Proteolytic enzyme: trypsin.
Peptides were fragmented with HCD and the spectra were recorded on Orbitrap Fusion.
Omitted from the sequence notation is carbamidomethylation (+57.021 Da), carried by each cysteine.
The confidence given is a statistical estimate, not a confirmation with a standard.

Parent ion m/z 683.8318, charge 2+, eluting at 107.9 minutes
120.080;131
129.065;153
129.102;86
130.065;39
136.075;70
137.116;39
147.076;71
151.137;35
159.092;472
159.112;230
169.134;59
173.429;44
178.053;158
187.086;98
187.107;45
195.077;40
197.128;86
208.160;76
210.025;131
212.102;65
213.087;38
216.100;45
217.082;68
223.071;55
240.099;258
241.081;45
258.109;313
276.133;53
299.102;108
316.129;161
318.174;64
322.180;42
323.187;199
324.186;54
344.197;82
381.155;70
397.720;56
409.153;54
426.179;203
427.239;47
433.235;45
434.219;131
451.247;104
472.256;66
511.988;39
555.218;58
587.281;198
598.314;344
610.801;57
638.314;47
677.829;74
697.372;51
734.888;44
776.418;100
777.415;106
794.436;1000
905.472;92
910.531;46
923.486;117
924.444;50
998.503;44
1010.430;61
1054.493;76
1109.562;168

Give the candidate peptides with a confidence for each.
EQWEPVFQDGK(+4) (confident)

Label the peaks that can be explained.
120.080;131 immonium F
129.065;153 ?
129.102;86 ?
130.065;39 ?
136.075;70 ?
137.116;39 ?
147.076;71 ?
151.137;35 y1
159.092;472 immonium W
159.112;230 ?
169.134;59 PV-CO internal
173.429;44 ?
178.053;158 ?
187.086;98 ?
187.107;45 ?
195.077;40 ?
197.128;86 PV internal
208.160;76 y2
210.025;131 ?
212.102;65 ?
213.087;38 ?
216.100;45 ?
217.082;68 ?
223.071;55 ?
240.099;258 b2-H2O
241.081;45 b2-NH3
258.109;313 b2
276.133;53 FQ internal
299.102;108 ?
316.129;161 WE internal
318.174;64 ?
322.180;42 ?
323.187;199 y3
324.186;54 ?
344.197;82 PVF internal
381.155;70 ?
397.720;56 y7²⁺
409.153;54 ?
426.179;203 b3-H2O
427.239;47 ?
433.235;45 y4-H2O
434.219;131 y4-NH3
451.247;104 y4
472.256;66 PVFQ internal
511.988;39 ?
555.218;58 b4-H2O
587.281;198 PVFQD internal
598.314;344 y5
610.801;57 y10-NH3²⁺
638.314;47 ?
677.829;74 ?
697.372;51 ?
734.888;44 ?
776.418;100 y7-H2O
777.415;106 y7-NH3
794.436;1000 y7
905.472;92 y8-H2O
910.531;46 ?
923.486;117 y8
924.444;50 ?
998.503;44 ?
1010.430;61 ?
1054.493;76 ?
1109.562;168 y9